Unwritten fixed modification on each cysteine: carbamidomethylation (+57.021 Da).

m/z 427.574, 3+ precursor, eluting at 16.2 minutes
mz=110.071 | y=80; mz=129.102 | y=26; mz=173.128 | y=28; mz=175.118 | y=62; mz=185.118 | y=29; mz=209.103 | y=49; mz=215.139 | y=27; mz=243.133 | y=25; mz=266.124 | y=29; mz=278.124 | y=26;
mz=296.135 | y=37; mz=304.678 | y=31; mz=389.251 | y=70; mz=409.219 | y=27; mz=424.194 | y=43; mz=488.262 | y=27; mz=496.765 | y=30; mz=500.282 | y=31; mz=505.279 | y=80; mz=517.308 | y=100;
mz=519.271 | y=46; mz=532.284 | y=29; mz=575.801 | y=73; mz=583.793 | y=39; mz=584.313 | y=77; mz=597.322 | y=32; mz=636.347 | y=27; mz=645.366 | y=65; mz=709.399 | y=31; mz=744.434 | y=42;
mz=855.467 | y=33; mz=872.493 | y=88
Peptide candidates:
#1 LSAHQVQQTLR, probability 99%
Modified residues: none; Chemical formula: C54H93N19O17; Theoretical neutral mass: 1279.6997 Da; Share of listed intensity explained: 83%; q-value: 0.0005; Precursor neutral mass: 1279.700 Da; Residues the ladder does not order: S2-A3, T9-L10
Identified fragments:
  110.071 H immonium
  173.128 a2
  175.118 y1
  209.103 int AH
  215.139 int TL
  266.124 int HQ
  278.124 int SAH-18
  296.135 int SAH
  389.251 y3
  409.219 b4
  424.194 int SAHQ
  496.765 y8-17^2
  500.282 y4-17
  505.279 y8^2
  517.308 y4
  519.271 b5-18
  532.284 y9-17^2
  575.801 y10-17^2
  584.313 y10^2
  636.347 b6
  645.366 y5
  744.434 y6
  855.467 y7-17
  872.493 y7

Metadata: Sample details: material: biological traces on historical clothing; extract: SDS-PAGE single band, trypsin digest. Proteins were digested with trypsin. Instrument for these spectra: Orbitrap Astral.